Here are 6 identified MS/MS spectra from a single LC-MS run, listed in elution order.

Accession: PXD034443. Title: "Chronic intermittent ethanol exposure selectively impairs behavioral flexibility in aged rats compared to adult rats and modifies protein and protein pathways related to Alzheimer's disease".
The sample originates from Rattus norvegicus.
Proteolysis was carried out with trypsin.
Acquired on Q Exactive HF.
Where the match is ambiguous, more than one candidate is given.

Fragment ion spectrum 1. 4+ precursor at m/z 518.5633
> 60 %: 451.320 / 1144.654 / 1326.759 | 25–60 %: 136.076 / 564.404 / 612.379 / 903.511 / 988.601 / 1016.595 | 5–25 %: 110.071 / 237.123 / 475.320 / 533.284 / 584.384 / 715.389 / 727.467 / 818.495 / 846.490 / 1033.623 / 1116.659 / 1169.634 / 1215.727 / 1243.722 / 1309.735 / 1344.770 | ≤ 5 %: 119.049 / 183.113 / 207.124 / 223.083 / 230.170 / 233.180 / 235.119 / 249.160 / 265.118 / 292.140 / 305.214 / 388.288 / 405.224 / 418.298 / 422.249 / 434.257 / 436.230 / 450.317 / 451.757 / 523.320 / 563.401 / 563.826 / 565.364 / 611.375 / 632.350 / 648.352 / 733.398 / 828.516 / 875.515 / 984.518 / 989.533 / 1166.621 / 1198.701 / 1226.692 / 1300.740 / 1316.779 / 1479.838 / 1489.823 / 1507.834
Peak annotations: y1 = 451.320, y2 = 564.404, y3 = 727.467, y4 = 828.516, b1 = 418.298, b2 = 475.320, b3 = 612.379, b5 = 846.490, b6 = 903.511, b7 = 1016.595, b8 = 1144.654, b9 = 1243.722, b10 = 1344.770, b11 = 1507.834, b8-H2O^2 = 563.826, b9-NH3 = 1226.692, b10-H2O = 1326.759, b11-H2O = 1489.823, a3 = 584.384, a5 = 818.495, a6 = 875.515, a7 = 988.601, a8 = 1116.659, a9 = 1215.727, a10 = 1316.779, a11 = 1479.838, internal HP-CO = 207.124, internal HP = 235.119, internal TY-CO = 237.123, internal TY = 265.118, internal GHP = 292.140, internal PHGL = 405.224, internal HGLQ = 436.230, internal PHGLQ = 533.284, internal PHGLQV = 632.350, H immonium = 110.071, Y immonium = 136.076, intact tag = 305.214
Candidate peptides:
#1 [+304.2071]-IGHPHGLQVTYLK[+304.2071]	very high
Theoretical neutral mass: 2070.2235 Da | Mass error: +0.3 ppm | Measured neutral mass: 2070.224 Da

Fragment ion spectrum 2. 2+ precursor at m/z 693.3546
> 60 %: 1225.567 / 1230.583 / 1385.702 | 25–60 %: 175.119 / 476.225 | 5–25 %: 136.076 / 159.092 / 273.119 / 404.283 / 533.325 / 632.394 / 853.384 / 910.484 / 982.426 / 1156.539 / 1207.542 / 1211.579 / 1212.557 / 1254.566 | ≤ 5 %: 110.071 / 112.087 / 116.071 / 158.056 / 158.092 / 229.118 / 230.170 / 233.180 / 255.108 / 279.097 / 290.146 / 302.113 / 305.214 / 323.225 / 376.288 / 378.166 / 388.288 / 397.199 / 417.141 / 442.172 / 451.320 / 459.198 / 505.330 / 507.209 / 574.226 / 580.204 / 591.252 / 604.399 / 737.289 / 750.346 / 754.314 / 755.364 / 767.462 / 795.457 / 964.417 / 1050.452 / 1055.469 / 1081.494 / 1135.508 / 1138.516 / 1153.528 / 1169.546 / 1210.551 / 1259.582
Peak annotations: y1 = 175.119, y2 = 290.146, y3 = 476.225, y4 = 591.252, y5 = 754.314, y6 = 853.384, y7 = 982.426, b1 = 404.283, b2 = 533.325, b3 = 632.394, b4 = 795.457, b5 = 910.484, b7 = 1211.579, y1-NH3 = 158.092, y2-NH3 = 273.119, y3-NH3 = 459.198, y4-NH3 = 574.226, y5-NH3 = 737.289, y7-H2O = 964.417, a1 = 376.288, a2 = 505.330, a3 = 604.399, a4 = 767.462, parent = 1385.702, internal VYD = 378.166, internal DWD = 417.141, internal EVYD = 507.209, internal YDWD = 580.204, R-NH3 immonium = 112.087, Y immonium = 136.076, W immonium = 159.092, intact tag = 305.214
Candidate peptides:
#1 [+304.2071]-VEVYDWDR	very high
Theoretical neutral mass: 1384.6948 Da | Mass error: -0.1 ppm | Measured neutral mass: 1384.695 Da

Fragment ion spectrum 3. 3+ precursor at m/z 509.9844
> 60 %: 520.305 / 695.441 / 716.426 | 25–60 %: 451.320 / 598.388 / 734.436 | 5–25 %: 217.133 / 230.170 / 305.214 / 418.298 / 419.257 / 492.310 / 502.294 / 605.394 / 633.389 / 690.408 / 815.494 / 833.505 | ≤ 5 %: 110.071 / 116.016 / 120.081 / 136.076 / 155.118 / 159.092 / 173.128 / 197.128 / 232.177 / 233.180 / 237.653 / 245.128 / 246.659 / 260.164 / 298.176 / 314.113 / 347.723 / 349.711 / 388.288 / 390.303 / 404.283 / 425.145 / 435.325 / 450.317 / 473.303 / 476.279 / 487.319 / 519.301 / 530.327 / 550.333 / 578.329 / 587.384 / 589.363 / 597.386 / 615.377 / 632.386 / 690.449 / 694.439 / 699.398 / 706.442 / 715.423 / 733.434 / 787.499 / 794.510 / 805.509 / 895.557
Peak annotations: y1 = 451.320, y2 = 598.388, y3 = 695.441, y4 = 794.510, y5 = 895.557, b1 = 419.257, b2 = 520.305, b3 = 633.389, b4 = 734.436, b5 = 833.505, b2-H2O = 502.294, b3-H2O = 615.377, b4-H2O = 716.426, b5-H2O = 815.494, a2 = 492.310, a3 = 605.394, a4 = 706.442, a5 = 805.509, internal VP = 197.128, internal PF-CO = 217.133, internal PF = 245.128, internal TVP = 298.176, F immonium = 120.081, intact tag = 305.214
Candidate peptides:
#1 [+304.2071]-NTITVPFK[+304.2071]	very high
Theoretical neutral mass: 1526.9318 Da | Mass error: -0.3 ppm | Measured neutral mass: 1526.931 Da

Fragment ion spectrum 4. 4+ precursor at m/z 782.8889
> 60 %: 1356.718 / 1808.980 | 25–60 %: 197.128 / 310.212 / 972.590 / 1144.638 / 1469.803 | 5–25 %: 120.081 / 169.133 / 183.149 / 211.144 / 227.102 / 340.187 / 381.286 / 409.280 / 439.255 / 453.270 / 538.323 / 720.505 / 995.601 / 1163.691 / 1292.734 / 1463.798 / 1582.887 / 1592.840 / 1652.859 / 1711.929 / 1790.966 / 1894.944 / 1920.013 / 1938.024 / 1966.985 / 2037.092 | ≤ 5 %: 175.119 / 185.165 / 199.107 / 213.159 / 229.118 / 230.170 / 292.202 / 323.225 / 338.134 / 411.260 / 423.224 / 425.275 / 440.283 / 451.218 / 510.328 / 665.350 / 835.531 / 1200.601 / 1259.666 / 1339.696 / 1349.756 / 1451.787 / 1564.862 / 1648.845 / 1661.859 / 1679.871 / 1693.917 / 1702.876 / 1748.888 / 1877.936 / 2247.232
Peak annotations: b3 = 995.601, b5 = 1163.691, b6 = 1292.734, b7 = 1349.756, b8 = 1463.798, b9 = 1592.840, b10 = 1679.871, b13 = 1966.985, b10-H2O = 1661.859, b11-H2O = 1748.888, b12-H2O = 1877.936, F immonium = 120.081
Candidate peptides:
#1 [+304.2071]-EK[+304.2071]EPAEGNESSEAPSPVNAMNSFV	high
Theoretical neutral mass: 3127.5265 Da | Mass error: -0.0 ppm | Measured neutral mass: 3127.526 Da

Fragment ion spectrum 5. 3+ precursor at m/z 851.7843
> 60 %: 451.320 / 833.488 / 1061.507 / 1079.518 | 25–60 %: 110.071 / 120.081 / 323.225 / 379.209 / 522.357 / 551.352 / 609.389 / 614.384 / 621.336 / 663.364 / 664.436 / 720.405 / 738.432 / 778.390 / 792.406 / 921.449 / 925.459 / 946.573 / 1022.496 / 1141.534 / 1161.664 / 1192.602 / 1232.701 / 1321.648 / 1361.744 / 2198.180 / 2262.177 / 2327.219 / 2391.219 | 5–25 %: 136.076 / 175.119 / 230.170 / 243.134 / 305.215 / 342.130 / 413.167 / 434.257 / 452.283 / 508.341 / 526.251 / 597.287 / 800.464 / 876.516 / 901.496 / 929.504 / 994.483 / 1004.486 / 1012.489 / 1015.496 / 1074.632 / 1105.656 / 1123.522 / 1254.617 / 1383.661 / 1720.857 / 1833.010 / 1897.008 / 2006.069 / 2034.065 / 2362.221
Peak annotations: y1 = 175.119, y3 = 379.209, y5 = 621.336, y6 = 720.405, y7 = 833.488, y8 = 946.573, y9 = 1074.632, y10 = 1161.664, y11 = 1232.701, y12 = 1361.744, b1 = 434.257, b3 = 663.364, b4 = 792.406, b5 = 921.449, b6 = 1022.496, b7 = 1079.518, b8 = 1192.602, b9 = 1321.648, b13 = 1720.857, b6-H2O = 1004.486, b7-H2O = 1061.507, internal IE = 243.134, F immonium = 120.081, intact tag = 305.215
Candidate peptides:
#1 [+304.2071]-ETQEETGIEASQLIVLEGFR	very high
Theoretical neutral mass: 2552.3295 Da | Mass error: +0.6 ppm | Measured neutral mass: 2552.331 Da

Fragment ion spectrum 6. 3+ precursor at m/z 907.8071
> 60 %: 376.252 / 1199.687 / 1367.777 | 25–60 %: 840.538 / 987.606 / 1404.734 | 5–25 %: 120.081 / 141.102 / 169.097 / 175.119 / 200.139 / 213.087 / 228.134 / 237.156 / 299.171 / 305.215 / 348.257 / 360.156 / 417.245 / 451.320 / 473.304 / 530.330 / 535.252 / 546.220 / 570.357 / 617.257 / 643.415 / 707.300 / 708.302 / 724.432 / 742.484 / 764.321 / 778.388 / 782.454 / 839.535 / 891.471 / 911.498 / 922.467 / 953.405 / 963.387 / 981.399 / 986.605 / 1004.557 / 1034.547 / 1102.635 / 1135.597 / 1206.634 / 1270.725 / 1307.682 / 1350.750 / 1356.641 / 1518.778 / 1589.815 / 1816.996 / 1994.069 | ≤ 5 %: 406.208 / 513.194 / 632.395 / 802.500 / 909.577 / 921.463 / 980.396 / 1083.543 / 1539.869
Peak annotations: y1 = 175.119, y3 = 417.245, y4 = 530.330, y5 = 643.415, y6 = 742.484, y7 = 839.535, y8 = 986.605, b1 = 376.252, b2 = 473.304, b3 = 570.357, b5 = 724.432, a1 = 348.257, internal PDF = 360.156, internal PPPGG = 406.208, internal PGGEGD = 513.194, internal PPPGGE = 535.252, F immonium = 120.081, intact tag = 305.215
Candidate peptides:
#1 [+304.2071]-APPPGGEGDGSEPAPDFPVLLLER	high
Theoretical neutral mass: 2720.3982 Da | Mass error: +0.5 ppm | Measured neutral mass: 2720.399 Da